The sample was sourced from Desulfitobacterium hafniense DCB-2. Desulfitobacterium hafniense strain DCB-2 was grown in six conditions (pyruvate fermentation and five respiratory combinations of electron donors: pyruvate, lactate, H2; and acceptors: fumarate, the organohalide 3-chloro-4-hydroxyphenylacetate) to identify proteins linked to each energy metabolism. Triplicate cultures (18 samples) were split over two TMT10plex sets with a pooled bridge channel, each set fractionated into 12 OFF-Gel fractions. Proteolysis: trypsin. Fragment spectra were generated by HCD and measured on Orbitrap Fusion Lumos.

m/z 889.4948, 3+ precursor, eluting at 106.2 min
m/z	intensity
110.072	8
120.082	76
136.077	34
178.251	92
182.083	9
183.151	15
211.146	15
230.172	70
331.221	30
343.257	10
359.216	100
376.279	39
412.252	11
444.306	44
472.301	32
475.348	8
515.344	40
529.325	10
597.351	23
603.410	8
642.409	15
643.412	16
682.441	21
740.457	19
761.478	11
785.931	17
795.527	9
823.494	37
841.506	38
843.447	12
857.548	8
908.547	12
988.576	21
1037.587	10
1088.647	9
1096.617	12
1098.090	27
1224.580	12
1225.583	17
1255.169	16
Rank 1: (tmt)-EIPIIADDYVDREFGTGAVK(tmt) - 0.99
Mods: a TMT 6/10/11-plex tag on the N-terminus and a TMT 6/10/11-plex tag on K20; Precursor mass error: +9.6 ppm; Intensity explained: 62%; Bond coverage: 13 of 19; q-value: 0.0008; Protein: Valine--tRNA ligase (valS, B8FVG4); Species: Desulfitobacterium hafniense; Precursor neutral mass: 2665.463 Da; Order not shown by the fragments: P3-I4, A6-D7, Y9-D11, G15-T16, G17-A18
Fragment matches:
m/z 376.279: y1
m/z 475.348: y2
m/z 603.410: y4
m/z 761.478: y6
m/z 908.547: y7
m/z 1037.587: y8
m/z 597.351: y9 2+
m/z 785.931: y12 2+
m/z 843.447: y13 2+
m/z 1098.090: y18 2+
m/z 359.216: b1
m/z 472.301: b2
m/z 682.441: b4
m/z 795.527: b5
m/z 1096.617: b8
m/z 331.221: a1
m/z 444.306: a2
m/z 183.151: int(IP-CO)
m/z 211.146: int(IP)
m/z 120.082: imm. F
m/z 136.077: imm. Y
m/z 230.172: tag ion